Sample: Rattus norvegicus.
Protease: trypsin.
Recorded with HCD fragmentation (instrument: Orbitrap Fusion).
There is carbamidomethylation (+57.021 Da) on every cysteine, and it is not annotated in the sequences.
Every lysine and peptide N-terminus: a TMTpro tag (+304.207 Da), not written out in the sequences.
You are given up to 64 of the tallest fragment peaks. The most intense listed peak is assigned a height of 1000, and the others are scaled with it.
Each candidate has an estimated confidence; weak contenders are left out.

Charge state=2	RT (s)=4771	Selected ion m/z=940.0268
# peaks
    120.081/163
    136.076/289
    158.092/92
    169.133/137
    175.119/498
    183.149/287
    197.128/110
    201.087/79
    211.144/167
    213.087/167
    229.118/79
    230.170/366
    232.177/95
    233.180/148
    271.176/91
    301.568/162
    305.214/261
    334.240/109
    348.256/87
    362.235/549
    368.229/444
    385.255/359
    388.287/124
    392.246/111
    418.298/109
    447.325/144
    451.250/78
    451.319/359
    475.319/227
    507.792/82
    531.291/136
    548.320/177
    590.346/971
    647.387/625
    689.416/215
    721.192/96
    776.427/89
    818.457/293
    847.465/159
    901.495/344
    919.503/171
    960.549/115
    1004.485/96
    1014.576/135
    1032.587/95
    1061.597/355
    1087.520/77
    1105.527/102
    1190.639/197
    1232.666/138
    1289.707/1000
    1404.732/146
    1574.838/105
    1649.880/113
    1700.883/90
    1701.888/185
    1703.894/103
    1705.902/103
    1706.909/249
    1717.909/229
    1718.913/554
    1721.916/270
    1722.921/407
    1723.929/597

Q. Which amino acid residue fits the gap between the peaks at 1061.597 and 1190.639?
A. They sit 129.042 apart, and that matches glutamate (E) (residue mass 129.043).

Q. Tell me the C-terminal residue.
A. That is arginine (R).

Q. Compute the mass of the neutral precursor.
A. M = (m/z − 1.00728) × 2 = 1878.039 Da.

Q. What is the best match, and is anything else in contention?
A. GIDVETIAEVYPIR, confident

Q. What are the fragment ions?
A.
136.076 immonium Y
158.092 y(1)-NH3
175.119 y(1)
183.149 int. PI-CO
201.087 int. AE
211.144 int. PI
229.118 int. ID
271.176 y(2)-NH3
305.214 cleaved tag
334.240 a(1)
362.235 b(1)
368.229 y(3)-NH3
385.255 y(3)
447.325 a(2)
475.319 b(2)
531.291 y(4)-NH3
548.320 y(4)
590.346 b(3)
647.387 y(5)
689.416 b(4)
776.427 y(6)
818.457 b(5)
847.465 y(7)
901.495 b(6)-H2O
919.503 b(6)
960.549 y(8)
1014.576 b(7)-H2O
1032.587 b(7)
1061.597 y(9)
1190.639 y(10)
1232.666 b(9)
1289.707 y(11)
1404.732 y(12)

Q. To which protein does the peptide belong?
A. Phosphorylase b kinase regulatory subunit alpha, skeletal muscle isoform (Phka1, Q64649), residues 460 to 473.

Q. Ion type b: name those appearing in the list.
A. b1, b2, b3, b4, b5, b6, b7 and b9.